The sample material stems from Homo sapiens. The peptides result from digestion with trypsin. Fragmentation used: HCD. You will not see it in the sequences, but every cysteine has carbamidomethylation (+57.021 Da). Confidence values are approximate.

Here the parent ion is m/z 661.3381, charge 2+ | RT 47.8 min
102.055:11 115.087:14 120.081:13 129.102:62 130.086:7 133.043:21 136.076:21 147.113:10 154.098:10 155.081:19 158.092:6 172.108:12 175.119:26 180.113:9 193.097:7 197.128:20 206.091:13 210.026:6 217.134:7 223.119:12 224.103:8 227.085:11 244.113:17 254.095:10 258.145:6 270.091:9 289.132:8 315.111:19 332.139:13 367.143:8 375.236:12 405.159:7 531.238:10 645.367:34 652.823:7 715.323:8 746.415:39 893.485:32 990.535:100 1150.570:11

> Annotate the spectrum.
y9 (990.535); y7 (746.415); y6 (645.367); y8 (893.485); y1 (175.119); immonium C(cam) (133.043); b2-NH3 (315.111); b2 (332.139); immonium F (120.081); b1 (172.108); y3 (375.236); y10 (1150.570); int CPF (405.159); precursor-NH3²⁺ (652.823); y1-NH3 (158.092)

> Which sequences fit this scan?
  (carb)-KCPFTGNVSIR, 98%

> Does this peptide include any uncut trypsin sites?
The sequence shows 1: after K1.

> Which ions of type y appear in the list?
y1, y3, y6, y7, y8, y9 and y10.

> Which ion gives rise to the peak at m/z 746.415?
At m/z 746.415 the ion is y7, which denotes the last 7 residues (TGNVSIR), charge 1+.